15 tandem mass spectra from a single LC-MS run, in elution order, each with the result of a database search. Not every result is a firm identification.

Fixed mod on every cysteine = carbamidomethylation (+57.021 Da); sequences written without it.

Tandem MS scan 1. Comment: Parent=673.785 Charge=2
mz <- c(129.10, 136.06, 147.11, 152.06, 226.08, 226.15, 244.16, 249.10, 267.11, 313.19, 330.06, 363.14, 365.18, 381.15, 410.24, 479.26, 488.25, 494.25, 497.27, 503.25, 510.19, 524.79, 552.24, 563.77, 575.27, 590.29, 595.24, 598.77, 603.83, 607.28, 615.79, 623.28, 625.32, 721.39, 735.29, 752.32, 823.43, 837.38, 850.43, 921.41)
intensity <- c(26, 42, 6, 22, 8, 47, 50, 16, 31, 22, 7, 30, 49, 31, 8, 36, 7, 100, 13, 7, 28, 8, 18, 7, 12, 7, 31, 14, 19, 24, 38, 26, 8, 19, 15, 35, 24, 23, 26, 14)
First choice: NEHELEPSS[Phospho]PK [95%]
Peak identities:
  129.10 y1-H2O+
  147.11 y1+
  226.08 b2-H2O+
  226.15 y2-H2O+
  244.16 y2+
  313.19 y3-H3PO4+
  363.14 b3-H2O+
  381.15 b3+
  497.27 y5-H3PO4+
  503.25 y9-H3PO4++
  510.19 b4+
  552.24 y9++
  595.24 y5+
  623.28 b5+
  735.29 b6-NH3+
  752.32 b6+
  837.38 y7+

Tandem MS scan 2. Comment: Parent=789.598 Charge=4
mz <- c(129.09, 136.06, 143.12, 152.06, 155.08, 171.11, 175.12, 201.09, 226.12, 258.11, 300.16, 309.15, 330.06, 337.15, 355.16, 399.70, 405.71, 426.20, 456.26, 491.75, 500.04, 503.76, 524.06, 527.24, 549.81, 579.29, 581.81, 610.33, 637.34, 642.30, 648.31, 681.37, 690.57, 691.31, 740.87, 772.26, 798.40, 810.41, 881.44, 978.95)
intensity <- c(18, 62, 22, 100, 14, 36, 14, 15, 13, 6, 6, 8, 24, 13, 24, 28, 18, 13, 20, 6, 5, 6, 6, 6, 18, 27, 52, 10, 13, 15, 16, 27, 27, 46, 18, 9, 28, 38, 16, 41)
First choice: RVAEPGAEATS[Phospho]STGEESGSEHPPAVPM[Oxidation]HNK [20%]; or RVAEPGAEATSS[Phospho]TGEESGSEHPPAVPM[Oxidation]HNK [20%]; or RVAEPGAEATSSTGEES[Phospho]GSEHPPAVPM[Oxidation]HNK [20%]; or RVAEPGAEATSSTGEESGS[Phospho]EHPPAVPM[Oxidation]HNK [20%]
Peak identities, assuming the first:
  405.71 b8++
  456.26 b4+
  491.75 b10++
  503.76 y9++
  527.24 y4-H2O+
  610.33 b6+
  642.30 y5+
  681.37 b7+
  810.41 b8+
  881.44 b9+

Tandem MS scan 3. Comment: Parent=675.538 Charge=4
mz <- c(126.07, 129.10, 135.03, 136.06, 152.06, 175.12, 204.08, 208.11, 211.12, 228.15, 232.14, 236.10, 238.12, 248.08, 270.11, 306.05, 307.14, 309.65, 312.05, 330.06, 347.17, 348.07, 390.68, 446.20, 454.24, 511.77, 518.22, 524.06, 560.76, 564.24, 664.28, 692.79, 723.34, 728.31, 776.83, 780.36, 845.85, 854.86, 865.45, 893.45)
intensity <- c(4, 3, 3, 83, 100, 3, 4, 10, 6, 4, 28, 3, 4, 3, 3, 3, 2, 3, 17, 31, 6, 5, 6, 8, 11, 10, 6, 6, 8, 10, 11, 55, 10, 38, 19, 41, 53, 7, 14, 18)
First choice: ARPEPGDGLSS[Phospho]PAGGSYETGDRDDGR [75%]; or ARPEPGDGLS[Phospho]SPAGGSYETGDRDDGR [25%]
Peak identities, assuming the first:
  175.12 y1+
  211.12 b2-NH3+
  228.15 b2+
  232.14 y2+
  270.11 int(PGD)
  309.65 y5++
  347.17 y3+
  390.68 b8++
  446.20 y8++
  454.24 b4+
  518.22 y15+++
  664.28 y12++
  692.79 y13++
  723.34 b7+
  728.31 y14++
  776.83 y15++
  780.36 b8+
  854.86 y17-H3PO4++
  865.45 a9+
  893.45 b9+

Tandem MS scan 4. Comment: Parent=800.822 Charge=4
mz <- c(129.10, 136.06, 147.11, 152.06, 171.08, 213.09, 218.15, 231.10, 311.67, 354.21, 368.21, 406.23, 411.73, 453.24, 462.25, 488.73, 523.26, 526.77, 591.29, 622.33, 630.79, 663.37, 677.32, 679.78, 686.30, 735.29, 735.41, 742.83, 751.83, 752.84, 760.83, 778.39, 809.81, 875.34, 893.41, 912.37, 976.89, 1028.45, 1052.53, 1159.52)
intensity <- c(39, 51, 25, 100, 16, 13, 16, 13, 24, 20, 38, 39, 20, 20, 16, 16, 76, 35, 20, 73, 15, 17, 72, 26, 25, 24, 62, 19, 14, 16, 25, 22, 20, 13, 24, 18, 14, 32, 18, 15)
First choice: KQQ[Deamidated]HVIS[Phospho]TEEGDMMET[Phospho]NSTDDEKSTAK [45%]; or KQ[Deamidated]QHVIS[Phospho]TEEGDMMET[Phospho]NSTDDEKSTAK [45%]
Peak identities, assuming the first:
  129.10 y1-H2O+
  147.11 y1+
  213.09 int(TE-H2O)
  218.15 y2+
  231.10 int(TE)
  311.67 b5++
  368.21 b6++
  406.23 y4+
  453.24 b8-H3PO4++
  488.73 y9-H2O++
  523.26 b4+
  622.33 b5+
  663.37 y6+
  679.78 y12-H2O++
  735.41 b6+
  778.39 y7+
  809.81 y14-H2O++
  875.34 y15-H2O++
  893.41 y8+

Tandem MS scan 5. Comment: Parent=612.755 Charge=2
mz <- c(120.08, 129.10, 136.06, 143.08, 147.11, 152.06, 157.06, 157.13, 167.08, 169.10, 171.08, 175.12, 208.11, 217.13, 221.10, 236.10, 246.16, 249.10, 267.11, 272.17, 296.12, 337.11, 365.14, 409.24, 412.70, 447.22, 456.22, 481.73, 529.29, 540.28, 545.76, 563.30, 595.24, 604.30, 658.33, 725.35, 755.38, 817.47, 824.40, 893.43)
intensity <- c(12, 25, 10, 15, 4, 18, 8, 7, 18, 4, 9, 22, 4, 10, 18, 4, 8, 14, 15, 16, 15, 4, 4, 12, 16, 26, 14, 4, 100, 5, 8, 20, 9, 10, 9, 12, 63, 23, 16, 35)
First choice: AGSSS[Phospho]PEPWAR [99%]
Peak identities:
  175.12 y1+
  246.16 y2+
  412.70 y7-H3PO4++
  456.22 y8-H3PO4++
  529.29 y4+
  658.33 y5+
  755.38 y6+
  824.40 y7-H3PO4+

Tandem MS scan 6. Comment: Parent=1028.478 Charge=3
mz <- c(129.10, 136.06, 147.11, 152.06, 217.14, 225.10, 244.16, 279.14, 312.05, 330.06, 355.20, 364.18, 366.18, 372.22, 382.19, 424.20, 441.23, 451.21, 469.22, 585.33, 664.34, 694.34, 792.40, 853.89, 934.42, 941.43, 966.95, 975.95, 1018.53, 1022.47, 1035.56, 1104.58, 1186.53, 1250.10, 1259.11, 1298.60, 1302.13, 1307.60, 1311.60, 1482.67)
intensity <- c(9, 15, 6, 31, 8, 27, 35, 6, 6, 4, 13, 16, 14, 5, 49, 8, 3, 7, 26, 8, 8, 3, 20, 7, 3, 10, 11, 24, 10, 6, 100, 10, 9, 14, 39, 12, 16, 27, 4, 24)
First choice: MIHSPQMSQFQSLTHQS[Phospho]PPQQNVQPK [85%]
Peak identities:
  129.10 y1-H2O+
  147.11 y1+
  217.14 a2+
  225.10 int(HS)
  244.16 y2+
  355.20 y3-NH3+
  364.18 b3-H2O+
  372.22 y3+
  382.19 b3+
  441.23 a4+
  451.21 b4-H2O+
  469.22 b4+
  585.33 y5+
  664.34 int(PPQQNV)
  975.95 b17-H3PO4++
  1018.53 y9-NH3+
  1035.56 y9+
  1104.58 y10-H3PO4+
  1186.53 y20-H2O++
  1259.11 y22-H3PO4++

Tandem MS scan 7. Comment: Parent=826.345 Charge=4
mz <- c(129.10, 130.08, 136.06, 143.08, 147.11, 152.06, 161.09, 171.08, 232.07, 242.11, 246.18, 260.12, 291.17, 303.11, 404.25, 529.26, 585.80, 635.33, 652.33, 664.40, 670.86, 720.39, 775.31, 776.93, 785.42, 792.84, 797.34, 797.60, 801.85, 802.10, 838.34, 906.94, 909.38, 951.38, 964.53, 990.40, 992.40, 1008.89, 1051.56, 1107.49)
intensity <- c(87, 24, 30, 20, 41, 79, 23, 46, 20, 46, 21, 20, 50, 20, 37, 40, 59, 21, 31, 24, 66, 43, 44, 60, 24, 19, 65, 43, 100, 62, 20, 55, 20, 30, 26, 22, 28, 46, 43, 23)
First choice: KADEESDSQMS[Phospho]PSHSSTDDHSNWFIIGSK [60%]; or KADEESDSQMSPS[Phospho]HSSTDDHSNWFIIGSK [10%]; or KADEESDSQMSPSHS[Phospho]STDDHSNWFIIGSK [5%]; or KADEESDSQMSPSHSS[Phospho]TDDHSNWFIIGSK [5%]
Peak identities, assuming the first:
  129.10 y1-H2O+
  147.11 y1+
  291.17 y3+
  404.25 y4+
  585.80 y10-H2O++
  652.33 y11++
  664.40 y6+
  775.31 b7+
  801.85 p-H3PO4++++
  802.10 p-H3PO4++++ isotope
  951.38 b18-H3PO4++
  964.53 y8+
  990.40 b9+
  1008.89 b19-H3PO4++
  1051.56 y9+

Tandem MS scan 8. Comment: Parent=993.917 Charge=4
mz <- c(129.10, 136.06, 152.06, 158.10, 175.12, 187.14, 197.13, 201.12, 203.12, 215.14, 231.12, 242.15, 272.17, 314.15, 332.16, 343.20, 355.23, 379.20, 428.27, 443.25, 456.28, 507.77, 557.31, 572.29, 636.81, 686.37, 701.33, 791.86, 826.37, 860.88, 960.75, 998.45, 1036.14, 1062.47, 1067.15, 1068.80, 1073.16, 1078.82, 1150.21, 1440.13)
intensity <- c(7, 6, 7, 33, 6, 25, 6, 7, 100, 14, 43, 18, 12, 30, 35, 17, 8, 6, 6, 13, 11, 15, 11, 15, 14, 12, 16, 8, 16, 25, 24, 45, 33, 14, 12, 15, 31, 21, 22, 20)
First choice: MVTLQLLNQQEQEKEES[Phospho]S[Phospho]S[Phospho]EEEEEKAEERPR [60%]
Peak identities:
  175.12 y1+
  187.14 int(TL-CO)
  197.13 int(TL-H2O)
  203.12 a2+
  215.14 int(TL)
  231.12 b2+
  242.15 int(LQ)
  272.17 y2+
  314.15 b3-H2O+
  332.16 b3+
  343.20 int(TLQ)
  355.23 int(LQL)
  379.20 y6++
  428.27 y3+
  443.25 y7++
  456.28 int(TLQL)
  507.77 y8++
  557.31 y4+
  572.29 y9++
  636.81 y10++
  686.37 y5+
  701.33 y11++

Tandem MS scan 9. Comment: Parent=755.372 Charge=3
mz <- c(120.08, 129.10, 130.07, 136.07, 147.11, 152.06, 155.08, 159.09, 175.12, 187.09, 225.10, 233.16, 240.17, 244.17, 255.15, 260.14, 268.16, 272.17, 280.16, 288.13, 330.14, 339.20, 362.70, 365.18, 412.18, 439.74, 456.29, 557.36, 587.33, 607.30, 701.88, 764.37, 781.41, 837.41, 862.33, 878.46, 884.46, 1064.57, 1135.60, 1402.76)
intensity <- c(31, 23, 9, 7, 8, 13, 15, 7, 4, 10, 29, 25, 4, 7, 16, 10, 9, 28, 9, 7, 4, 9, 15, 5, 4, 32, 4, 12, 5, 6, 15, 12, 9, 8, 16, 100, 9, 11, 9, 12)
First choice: SHPYS[Phospho]PLPGLASVPGHMALPR [95%]
Peak identities:
  155.08 int(PG)
  175.12 y1+
  225.10 b2+
  255.15 y2-NH3+
  268.16 int(LPG)
  272.17 y2+
  339.20 int(PGLA)
  362.70 y6++
  439.74 y8++
  456.29 y4+
  587.33 y5+
  607.30 int(PGHMAL)
  701.88 y14++
  764.37 b7-H3PO4+
  781.41 y7+
  862.33 b7+
  878.46 y8+
  1064.57 y10+
  1135.60 y11+
  1402.76 y14+

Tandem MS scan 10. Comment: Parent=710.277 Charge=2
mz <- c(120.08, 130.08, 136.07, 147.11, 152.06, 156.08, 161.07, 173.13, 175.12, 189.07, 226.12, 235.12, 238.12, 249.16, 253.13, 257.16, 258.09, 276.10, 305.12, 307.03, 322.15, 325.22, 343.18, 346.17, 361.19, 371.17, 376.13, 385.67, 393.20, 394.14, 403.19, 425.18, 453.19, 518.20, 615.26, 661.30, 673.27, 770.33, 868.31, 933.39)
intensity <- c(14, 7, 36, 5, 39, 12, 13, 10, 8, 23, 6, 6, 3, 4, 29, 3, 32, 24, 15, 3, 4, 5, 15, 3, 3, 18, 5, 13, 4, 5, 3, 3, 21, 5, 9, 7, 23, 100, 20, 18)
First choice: GMSIYPGYMS[Phospho]PH [80%]
Peak identities:
  156.08 y1+
  161.07 a2+
  189.07 b2+
  235.12 y2-H2O+
  253.13 y2+
  258.09 b3-H2O+
  276.10 b3+
  322.15 y3-H3PO4+
  371.17 b4-H2O+
  385.67 y7-H3PO4++
  453.19 y4-H3PO4+
  673.27 y6-H3PO4+
  770.33 y7-H3PO4+
  868.31 y7+
  933.39 y8-H3PO4+

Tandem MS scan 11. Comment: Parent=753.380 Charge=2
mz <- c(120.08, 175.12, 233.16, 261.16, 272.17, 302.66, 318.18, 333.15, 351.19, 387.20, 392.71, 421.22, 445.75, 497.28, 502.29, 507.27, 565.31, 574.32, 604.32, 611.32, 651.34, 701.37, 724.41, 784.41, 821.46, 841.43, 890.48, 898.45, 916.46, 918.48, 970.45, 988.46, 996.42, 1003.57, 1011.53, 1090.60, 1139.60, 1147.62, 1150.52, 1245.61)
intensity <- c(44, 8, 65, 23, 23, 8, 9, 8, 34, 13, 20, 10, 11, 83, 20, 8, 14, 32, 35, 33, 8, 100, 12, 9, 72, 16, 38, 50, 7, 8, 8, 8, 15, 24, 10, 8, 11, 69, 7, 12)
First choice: FIGSIS[Phospho]PLNPQPR [99%]
Peak identities:
  120.08 Imm-F
  175.12 y1+
  233.16 a2+
  261.16 b2+
  272.17 y2+
  318.18 b3+
  387.20 b4-H2O+
  445.75 y8-H3PO4++
  497.28 y4+
  502.29 y9-H3PO4++
  574.32 y11-H3PO4++
  611.32 y5+
  724.41 y6+
  821.46 y7+
  890.48 y8-H3PO4+
  970.45 y8-H2O+
  988.46 y8+
  1003.57 y9-H3PO4+
  1090.60 y10-H3PO4+
  1147.62 y11-H3PO4+
  1245.61 y11+

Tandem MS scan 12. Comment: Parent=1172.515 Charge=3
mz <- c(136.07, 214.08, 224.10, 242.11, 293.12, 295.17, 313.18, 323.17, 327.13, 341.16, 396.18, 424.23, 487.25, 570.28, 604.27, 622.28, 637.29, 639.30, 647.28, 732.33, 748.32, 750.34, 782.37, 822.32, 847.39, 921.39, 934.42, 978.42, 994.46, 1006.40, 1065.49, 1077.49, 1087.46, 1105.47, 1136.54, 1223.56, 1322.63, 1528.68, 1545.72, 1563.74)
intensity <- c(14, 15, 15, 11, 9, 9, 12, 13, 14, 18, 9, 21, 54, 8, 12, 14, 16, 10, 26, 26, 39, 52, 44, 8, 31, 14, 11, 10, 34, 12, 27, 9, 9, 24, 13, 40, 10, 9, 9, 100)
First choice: no reliable match

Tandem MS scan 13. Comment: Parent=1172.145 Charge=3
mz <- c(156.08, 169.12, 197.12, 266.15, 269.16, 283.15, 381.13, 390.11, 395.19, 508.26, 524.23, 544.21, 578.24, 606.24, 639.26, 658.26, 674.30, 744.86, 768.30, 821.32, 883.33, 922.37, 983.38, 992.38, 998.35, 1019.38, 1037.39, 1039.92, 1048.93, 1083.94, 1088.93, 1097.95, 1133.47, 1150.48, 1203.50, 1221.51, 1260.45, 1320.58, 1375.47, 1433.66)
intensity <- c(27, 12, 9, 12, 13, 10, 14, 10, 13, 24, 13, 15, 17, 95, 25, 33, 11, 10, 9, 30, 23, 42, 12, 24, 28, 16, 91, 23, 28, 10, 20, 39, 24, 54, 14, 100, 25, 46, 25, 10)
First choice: GRS[Phospho]PQPPAEEDEDDFDDTLVAIDTYNCDLH [90%]
Peak identities:
  156.08 y1+
  266.15 int(PPA)
  269.16 y2+
  283.15 b3-H3PO4+
  381.13 b3+
  390.11 int(NCD)
  395.19 int(PPAE)
  508.26 b5-H3PO4+
  524.23 int(PPAEE)
  544.21 y4+
  578.24 a5+
  606.24 b5+
  639.26 int(PPAEED)
  658.26 y5+
  821.32 y6+
  922.37 y7+
  992.38 b18-H3PO4++
  1019.38 y8-H2O+
  1037.39 y8+
  1048.93 b19-H3PO4++
  1150.48 y9+
  1203.50 y10-H2O+
  1221.51 y10+
  1320.58 y11+
  1433.66 y12+

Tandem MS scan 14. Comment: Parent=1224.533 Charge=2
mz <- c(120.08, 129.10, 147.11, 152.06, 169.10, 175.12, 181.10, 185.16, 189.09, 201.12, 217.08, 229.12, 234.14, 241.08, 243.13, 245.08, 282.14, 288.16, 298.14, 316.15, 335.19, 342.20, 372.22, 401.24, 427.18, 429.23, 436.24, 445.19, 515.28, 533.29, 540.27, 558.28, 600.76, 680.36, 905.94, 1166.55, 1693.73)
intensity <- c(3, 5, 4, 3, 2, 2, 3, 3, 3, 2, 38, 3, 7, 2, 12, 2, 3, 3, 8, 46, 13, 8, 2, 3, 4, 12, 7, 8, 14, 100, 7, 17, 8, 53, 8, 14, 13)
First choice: SEVIEVDES[Phospho]DVEEDIFPTTSK [99%]
Peak identities:
  120.08 Imm-F
  129.10 y1-H2O+
  147.11 y1+
  189.09 a2+
  201.12 int(EV-CO)
  217.08 b2+
  229.12 int(EV)
  234.14 y2+
  243.13 int(IE)
  245.08 int(DE)
  288.16 a3+
  298.14 b3-H2O+
  316.15 b3+
  335.19 y3+
  342.20 int(EVI)
  401.24 a4+
  429.23 b4+
  436.24 y4+
  515.28 y5-H2O+
  533.29 y5+
  540.27 b5-H2O+
  558.28 b5+
  680.36 y6+
  1166.55 y10+
  1693.73 y15-H3PO4+

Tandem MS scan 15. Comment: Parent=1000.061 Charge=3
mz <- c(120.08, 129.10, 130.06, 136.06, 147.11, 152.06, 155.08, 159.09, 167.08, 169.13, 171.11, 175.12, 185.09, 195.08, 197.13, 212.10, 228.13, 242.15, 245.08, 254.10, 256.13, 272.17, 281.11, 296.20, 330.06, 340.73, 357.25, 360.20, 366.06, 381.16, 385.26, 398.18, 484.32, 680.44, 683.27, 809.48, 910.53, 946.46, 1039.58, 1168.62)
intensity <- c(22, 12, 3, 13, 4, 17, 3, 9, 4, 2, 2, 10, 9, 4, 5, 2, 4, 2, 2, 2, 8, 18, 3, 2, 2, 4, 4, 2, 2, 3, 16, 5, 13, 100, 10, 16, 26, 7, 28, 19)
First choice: NPWS[Phospho]DDES[Phospho]KSES[Phospho]DLEETEPVVIPR [25%]; or NPWS[Phospho]DDESKS[Phospho]ES[Phospho]DLEETEPVVIPR [25%]; or NPWS[Phospho]DDES[Phospho]KS[Phospho]ESDLEETEPVVIPR [20%]; or NPWSDDES[Phospho]KS[Phospho]ES[Phospho]DLEETEPVVIPR [20%]
Peak identities, assuming the first:
  159.09 Imm-W
  169.13 int(PV-CO)
  175.12 y1+
  195.08 b2-NH3+
  197.13 int(PV)
  212.10 b2+
  245.08 int(DE)
  272.17 y2+
  296.20 int(PVV)
  340.73 y6++
  381.16 b3-NH3+
  385.26 y3+
  398.18 b3+
  484.32 y4+
  680.44 y6+
  809.48 y7+
  910.53 y8+
  1039.58 y9+
  1168.62 y10+

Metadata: The sample comes from Homo sapiens. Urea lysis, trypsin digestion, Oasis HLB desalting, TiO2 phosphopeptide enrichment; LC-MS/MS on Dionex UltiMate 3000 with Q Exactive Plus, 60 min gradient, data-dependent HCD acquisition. Conditions of this sample: material: cancer cell line. Protease used: trypsin. Instrument used: Q Exactive Plus.